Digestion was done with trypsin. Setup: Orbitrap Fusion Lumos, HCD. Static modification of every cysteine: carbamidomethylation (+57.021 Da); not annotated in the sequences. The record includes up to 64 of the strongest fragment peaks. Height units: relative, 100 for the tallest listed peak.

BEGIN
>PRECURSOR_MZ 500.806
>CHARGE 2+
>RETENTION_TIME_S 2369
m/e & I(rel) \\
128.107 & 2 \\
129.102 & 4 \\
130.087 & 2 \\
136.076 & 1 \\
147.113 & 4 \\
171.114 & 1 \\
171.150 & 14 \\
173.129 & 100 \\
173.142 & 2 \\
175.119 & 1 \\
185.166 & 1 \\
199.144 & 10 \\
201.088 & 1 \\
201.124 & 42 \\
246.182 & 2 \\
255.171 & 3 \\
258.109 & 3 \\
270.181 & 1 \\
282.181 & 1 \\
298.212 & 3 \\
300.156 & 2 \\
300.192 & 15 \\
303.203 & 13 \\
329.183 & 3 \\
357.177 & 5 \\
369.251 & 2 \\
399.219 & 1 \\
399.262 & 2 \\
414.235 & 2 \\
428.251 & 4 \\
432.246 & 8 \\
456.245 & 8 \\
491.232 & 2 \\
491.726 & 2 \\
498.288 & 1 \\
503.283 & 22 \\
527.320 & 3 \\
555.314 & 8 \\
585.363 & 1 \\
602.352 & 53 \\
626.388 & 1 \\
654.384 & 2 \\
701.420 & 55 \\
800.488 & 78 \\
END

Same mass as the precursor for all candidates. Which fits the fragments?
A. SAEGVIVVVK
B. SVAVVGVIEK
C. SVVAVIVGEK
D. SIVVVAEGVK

D

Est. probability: 99%
Explained peaks: y1 (147.113); y2 (246.182); y3 (303.203); y4 (432.246); y5 (503.283); y6 (602.352); y7 (701.420); y8 (800.488); b2 (201.124); b3 (300.192); b4 (399.262); y1-18 (129.102); y1-17 (130.087); y4-18 (414.235); b3-18 (282.181); a2 (173.129); VA internal (171.114); VV-28 internal (171.150); VV internal (199.144); AE internal (201.088); AEG internal (258.109); VVA internal (270.181); VVV internal (298.212); VAE internal (300.156); VAEG internal (357.177); VVVA internal (369.251)